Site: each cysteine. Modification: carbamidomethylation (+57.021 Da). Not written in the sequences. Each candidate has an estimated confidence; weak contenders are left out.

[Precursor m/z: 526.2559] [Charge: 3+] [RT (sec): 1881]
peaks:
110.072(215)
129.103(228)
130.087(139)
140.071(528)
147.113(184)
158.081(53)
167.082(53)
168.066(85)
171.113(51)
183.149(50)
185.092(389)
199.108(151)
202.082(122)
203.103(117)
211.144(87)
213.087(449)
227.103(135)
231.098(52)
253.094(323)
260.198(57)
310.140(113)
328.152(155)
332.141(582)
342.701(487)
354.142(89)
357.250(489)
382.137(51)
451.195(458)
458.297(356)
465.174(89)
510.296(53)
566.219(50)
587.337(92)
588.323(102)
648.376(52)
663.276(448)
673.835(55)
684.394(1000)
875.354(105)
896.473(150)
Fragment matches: 110.07 [imm. H]; 129.10 [y1-H2O]; 130.09 [y1-NH3]; 147.11 [y1]; 171.11 [internal-TP-CO]; 183.15 [internal-PL-CO]; 199.11 [internal-TP]; 203.10 [a2]; 211.14 [internal-PL]; 213.09 [b2-H2O]; 227.10 [internal-PE]; 231.10 [b2]; 253.09 [internal-HD]; 260.20 [y2]; 310.14 [b3-H2O]; 328.15 [b3]; 332.14 [b6-H2O(2+)]; 342.70 [y6(2+)]; 354.14 [internal-THD]; 357.25 [y3]; 451.20 [internal-PTHD]; 458.30 [y4]; 465.17 [internal-HDPD]; 587.34 [y5]; 663.28 [b6-H2O]; 673.84 [y12(2+)]; 684.39 [y6]; 875.35 [b8-H2O]; 896.47 [y8]
Interpretation: ETPTHDPDPETPLK
P(correct): 99%
Competing matches: n/a
PTMs: none
Monoisotopic mass: 1575.7417 Da
Precursor mass error: +2.7 ppm
Bond coverage: 9 of 13
From protein: Protein phosphatase 1 regulatory subunit 15A (PPP1R15A, O75807)
Protein positions: 539-552
Order not shown by the fragments: E1-T2, T4-D6, P7-D8

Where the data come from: The biological source of the sample is Homo sapiens. The fragmentation method was HCD.